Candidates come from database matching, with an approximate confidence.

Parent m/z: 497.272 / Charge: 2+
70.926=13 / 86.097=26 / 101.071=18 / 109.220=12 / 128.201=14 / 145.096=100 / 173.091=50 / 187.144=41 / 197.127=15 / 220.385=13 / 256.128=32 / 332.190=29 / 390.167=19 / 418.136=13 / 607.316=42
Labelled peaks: Imm-L/I at 86.097, Imm-Q at 101.071, a2 at 145.096, b2 at 173.091, b3-18 at 256.128, y3 at 332.190, y5 at 607.316
Likeliest peptide: TATIFQNAK
Match probability: 90%
Formula: C44H72N12O14
Protein match: Phosphate import ATP-binding protein PstB 2 (pstB2, Q97Q34)
Protein's organism: Streptococcus pneumoniae
Observed mass: 992.529 Da

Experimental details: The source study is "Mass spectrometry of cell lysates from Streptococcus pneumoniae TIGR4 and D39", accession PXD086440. Organisms in this study: Streptococcus pneumoniae TIGR4 and Streptococcus pneumoniae D39. The proteins underwent trypsin digestion. Fragmentation by HCD; spectra measured on Q Exactive HF.